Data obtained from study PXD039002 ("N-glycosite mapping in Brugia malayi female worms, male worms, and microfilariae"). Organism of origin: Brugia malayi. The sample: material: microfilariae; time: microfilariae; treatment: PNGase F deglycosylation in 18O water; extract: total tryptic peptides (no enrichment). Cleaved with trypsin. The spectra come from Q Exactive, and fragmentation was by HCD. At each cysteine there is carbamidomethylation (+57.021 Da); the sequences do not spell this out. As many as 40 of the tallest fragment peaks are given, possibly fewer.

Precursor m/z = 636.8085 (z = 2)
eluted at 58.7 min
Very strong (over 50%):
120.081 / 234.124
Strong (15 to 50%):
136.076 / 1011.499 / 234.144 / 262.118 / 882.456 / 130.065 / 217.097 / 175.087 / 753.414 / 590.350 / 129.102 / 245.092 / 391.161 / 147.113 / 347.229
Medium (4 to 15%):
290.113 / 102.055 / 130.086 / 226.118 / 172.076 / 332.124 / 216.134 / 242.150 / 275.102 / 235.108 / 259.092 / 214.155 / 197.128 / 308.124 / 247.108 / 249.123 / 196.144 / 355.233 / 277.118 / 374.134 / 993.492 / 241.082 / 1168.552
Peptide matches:
#1 NFEEYGSVISK (99%)
Monoisotopic mass: 1271.6034 Da | Precursor error: -0.7 ppm | Explained intensity: 76% | Neutral mass: 1271.602 Da
Peak assignments:
102.055 imm E
120.081 imm F
129.102 y1-H2O
130.086 y1-NH3
136.076 imm Y
147.113 y1
216.134 y2-H2O
234.124 a2
234.144 y2
241.082 int EE-H2O
245.092 b2-NH3
249.123 int FE-CO
259.092 int EE
262.118 b2
277.118 int FE
290.113 int YGS-H2O
308.124 int YGS
347.229 y3
374.134 b3-NH3
391.161 b3
590.350 y6
753.414 y7
882.456 y8
993.492 y9-H2O
1011.499 y9